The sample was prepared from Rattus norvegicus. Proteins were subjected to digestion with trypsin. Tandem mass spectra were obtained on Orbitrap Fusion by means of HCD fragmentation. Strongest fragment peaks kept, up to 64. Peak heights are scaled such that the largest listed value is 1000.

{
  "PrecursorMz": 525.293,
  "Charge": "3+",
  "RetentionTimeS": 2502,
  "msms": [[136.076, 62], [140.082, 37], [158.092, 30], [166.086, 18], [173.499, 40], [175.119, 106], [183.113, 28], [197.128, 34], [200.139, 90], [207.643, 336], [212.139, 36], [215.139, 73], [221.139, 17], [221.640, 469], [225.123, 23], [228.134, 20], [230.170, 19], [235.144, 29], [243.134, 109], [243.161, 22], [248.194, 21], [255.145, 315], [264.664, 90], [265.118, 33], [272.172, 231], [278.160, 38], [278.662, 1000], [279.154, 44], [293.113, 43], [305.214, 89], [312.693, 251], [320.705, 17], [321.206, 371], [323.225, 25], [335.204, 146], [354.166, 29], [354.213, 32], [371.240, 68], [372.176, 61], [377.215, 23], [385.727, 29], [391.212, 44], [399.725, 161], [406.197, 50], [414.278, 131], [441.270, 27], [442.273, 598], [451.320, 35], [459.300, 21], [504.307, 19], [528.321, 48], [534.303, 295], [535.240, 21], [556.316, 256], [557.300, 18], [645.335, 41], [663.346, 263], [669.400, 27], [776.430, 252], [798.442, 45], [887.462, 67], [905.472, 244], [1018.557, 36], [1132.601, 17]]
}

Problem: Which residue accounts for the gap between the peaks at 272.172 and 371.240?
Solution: The difference is 99.068, which corresponds to valine (V), residue mass 99.068.

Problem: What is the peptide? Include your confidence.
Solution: (tmtpro)-HNIEIEYVPR
Probability correct: 0.99
Alternatives: none close

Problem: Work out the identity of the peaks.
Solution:
136.08 → immonium Y
158.09 → y1-17
175.12 → y1
197.13 → internal VP
200.14 → internal NI-28
215.14 → internal IE-28
221.64 → b1(2+)
225.12 → internal IE-18
228.13 → internal NI
243.13 → internal IE
255.15 → y2-17
265.12 → internal EY-28
272.17 → y2
278.66 → b2(2+)
293.11 → internal EY
305.21 → intact tag
335.20 → b3(2+)
354.17 → internal EIE-18
354.21 → y3-17
371.24 → y3
372.18 → internal EIE
391.21 → b4-17(2+)
399.73 → b4(2+)
406.20 → internal IEY
414.28 → a1
442.27 → b1
528.32 → a2
534.30 → y4
535.24 → internal EIEY
556.32 → b2
645.34 → y5-18
663.35 → y5
669.40 → b3
776.43 → y6
798.44 → b4
887.46 → y7-18
905.47 → y7
1018.56 → y8
1132.60 → y9

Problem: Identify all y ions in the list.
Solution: y1, y2, y3, y4, y5, y6, y7, y8 and y9.

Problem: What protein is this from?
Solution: Leucine rich repeat neuronal 6A, isoform CRA_a (Lingo1, A6J4R0), residues 591 to 600.

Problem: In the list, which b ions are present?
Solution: b1, b2, b3 and b4.